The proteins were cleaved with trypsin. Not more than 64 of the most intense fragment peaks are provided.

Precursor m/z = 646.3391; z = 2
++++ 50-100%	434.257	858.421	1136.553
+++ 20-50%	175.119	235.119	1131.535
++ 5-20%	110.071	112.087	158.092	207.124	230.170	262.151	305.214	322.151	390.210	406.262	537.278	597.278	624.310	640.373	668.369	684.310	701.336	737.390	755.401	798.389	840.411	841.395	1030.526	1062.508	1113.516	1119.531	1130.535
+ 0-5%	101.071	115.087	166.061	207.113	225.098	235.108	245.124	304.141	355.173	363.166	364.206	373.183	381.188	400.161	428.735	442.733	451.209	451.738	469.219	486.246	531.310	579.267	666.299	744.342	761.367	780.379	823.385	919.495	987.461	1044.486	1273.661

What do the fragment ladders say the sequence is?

Precursor neutral mass is 1290.664 Da (m/z 646.3391, charge state 2+).

We read the y series from the C-terminus, starting from water plus a proton (19.018):
y1 175.119: +156.101 = R
y2 262.151: +87.032 = S
y3 390.210: +128.059 = Q
y4 537.278: +147.068 = F
y5 624.310: +87.032 = S
y6 761.367: +137.057 = H
y7 858.421: +97.054 = P
What remains between the final y ion and the whole peptide (MH+)? 433.25 = E with the terminal +304.21

b-ion ladder, read starting at the N-terminus, from a single proton (1.007):
b1 434.257: +433.250 = E with the terminal +304.21
b2 531.310: +97.053 = P
b3 668.369: +137.059 = H
b4 755.401: +87.032 = S
b6 1030.526: +275.125 = a mass that would fit F + Q
The whole peptide (MH+ - H2O) lies 243.13 above the last b ion, matching a mass that would fit R + S

It matches (+304.21)-EPHSFQSR, which is 1290.664 Da by calculation.

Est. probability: 0.99
Interpreted peaks: 858.421 [y7]; 434.257 [b1]; 235.119 [internal-PH]; 175.119 [y1]; 406.262 [a1]; 841.395 [y7-17]; 755.401 [b4]; 668.369 [b3]; 640.373 [a3]; 624.310 [y5]; 737.390 [b4-18]; 597.278 [internal-PHSFQ]; 207.124 [internal-PH-28]; 110.071 [imm H]; 322.151 [internal-PHS]; 840.411 [y7-18]; 537.278 [y4]; 305.214 [intact tag]; 684.310 [internal-PHSFQS]; 262.151 [y2]; 390.210 [y3]; 158.092 [y1-17]; 112.087 [imm R-17]; 1030.526 [b6]; 469.219 [internal-PHSF]; 442.733 [b5-18^2]; 101.071 [imm Q]; 531.310 [b2]; 761.367 [y6]; 744.342 [y6-17]; 207.113 [internal-SF-28]; 363.166 [internal-SFQ]; 225.098 [internal-HS]; 245.124 [y2-17]; 373.183 [y3-17]; 235.108 [internal-SF]; 451.738 [b5^2]; 304.141 [internal-PHS-18]; 381.188 [y6^2]